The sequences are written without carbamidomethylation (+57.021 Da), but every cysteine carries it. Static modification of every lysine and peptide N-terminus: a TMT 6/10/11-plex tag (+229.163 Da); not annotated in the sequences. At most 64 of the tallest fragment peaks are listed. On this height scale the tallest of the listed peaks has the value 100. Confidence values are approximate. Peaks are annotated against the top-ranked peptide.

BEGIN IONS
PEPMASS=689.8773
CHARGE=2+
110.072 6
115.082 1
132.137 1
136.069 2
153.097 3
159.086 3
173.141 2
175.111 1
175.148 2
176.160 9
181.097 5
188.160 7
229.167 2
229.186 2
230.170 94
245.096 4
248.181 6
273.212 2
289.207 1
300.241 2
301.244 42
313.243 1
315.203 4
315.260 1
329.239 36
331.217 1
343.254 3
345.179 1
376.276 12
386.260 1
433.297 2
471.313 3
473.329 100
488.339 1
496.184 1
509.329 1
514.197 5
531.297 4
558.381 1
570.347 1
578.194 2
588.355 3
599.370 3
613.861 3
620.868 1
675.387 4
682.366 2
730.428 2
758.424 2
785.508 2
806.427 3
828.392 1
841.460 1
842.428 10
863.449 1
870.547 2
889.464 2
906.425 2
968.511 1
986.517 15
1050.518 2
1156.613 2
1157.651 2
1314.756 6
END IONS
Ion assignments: {"intact tag": 230.170, "int(PM(ox))": 245.096, "a1+": 301.244, "b1+": 329.239, "y1+": 376.276, "y2+": 473.329, "b3-CH4SO+": 509.329, "y3-H2O+": 570.347, "int(PM(ox)MSD)": 578.194, "y3+": 588.355, "y4+": 675.387, "y5+": 806.427, "b6-CH4SO+": 842.428, "y6-CH4SO+": 889.464, "b6+": 906.425, "y7-CH4SO+": 986.517, "y7+": 1050.518}
Leading candidate: VPM(ox)MSDPK, 95%
Formula: C54[13C]8H105N11[15N]2O17S2
Error: -0.1 ppm
Intensity explained: 74%
Backbone bonds with an ion: 6 of 7
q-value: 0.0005
From protein: Pigment epithelium-derived factor (SERPINF1, P36955)
Position in protein: 241-248
Organism: Homo sapiens
Observed mass: 1377.740 Da
Residues the ladder does not order: P2-M3

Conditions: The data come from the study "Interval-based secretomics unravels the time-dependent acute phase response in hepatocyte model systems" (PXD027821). Sample: Homo sapiens. The study measures time-resolved protein secretion of the hepatocyte cell lines HepG2 and HepaRG after acute-phase stimulation with IL1b or IL6, using short serum-free collection windows over several days. It also tests ADAM and matrix metalloprotease inhibitors, such as TAPI-0, for their effect on cell surface shedding. Samples were multiplexed with TMT labels. Sample conditions: material: secretome (cell culture supernatant). Proteins were digested with trypsin. Instrument for these spectra: Q Exactive.